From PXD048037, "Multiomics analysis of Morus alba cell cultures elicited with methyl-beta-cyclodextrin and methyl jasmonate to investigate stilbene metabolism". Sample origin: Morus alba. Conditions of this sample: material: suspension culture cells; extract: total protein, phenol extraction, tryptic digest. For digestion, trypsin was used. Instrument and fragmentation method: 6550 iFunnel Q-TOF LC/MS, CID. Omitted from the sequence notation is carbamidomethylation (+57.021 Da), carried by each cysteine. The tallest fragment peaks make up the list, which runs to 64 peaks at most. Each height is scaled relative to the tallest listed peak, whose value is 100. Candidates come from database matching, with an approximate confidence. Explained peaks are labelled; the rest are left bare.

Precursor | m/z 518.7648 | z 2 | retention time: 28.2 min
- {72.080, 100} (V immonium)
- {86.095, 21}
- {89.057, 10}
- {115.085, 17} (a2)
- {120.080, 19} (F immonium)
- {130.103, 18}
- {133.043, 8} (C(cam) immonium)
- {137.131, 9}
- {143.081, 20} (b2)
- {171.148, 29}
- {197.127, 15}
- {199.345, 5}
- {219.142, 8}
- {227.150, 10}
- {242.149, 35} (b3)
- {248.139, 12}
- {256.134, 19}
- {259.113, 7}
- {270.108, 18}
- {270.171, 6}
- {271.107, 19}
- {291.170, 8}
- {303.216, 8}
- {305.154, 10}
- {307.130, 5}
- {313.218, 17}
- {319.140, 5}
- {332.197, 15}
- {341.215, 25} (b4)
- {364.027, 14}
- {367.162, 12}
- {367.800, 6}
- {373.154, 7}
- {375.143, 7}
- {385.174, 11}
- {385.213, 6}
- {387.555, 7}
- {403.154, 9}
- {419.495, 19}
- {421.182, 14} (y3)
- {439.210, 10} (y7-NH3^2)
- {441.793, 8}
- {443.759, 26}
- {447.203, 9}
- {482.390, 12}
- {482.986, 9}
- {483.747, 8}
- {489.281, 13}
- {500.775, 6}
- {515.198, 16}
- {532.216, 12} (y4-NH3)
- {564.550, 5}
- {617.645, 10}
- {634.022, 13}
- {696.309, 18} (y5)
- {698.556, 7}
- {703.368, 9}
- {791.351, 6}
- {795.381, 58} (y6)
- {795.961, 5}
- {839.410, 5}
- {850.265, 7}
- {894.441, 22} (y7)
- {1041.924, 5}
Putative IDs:
1. AAVVFQNCK [0.95]
Calculated monoisotopic mass: 1035.5172 Da
Mass error: -2.0 ppm
Intensity explained: 39%
Bonds covered: 4 of 8
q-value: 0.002
Neutral mass: 1035.515 Da
Peptide ends: one end was not made by the enzyme
Order taken from the database: F5-Q6, N7-K9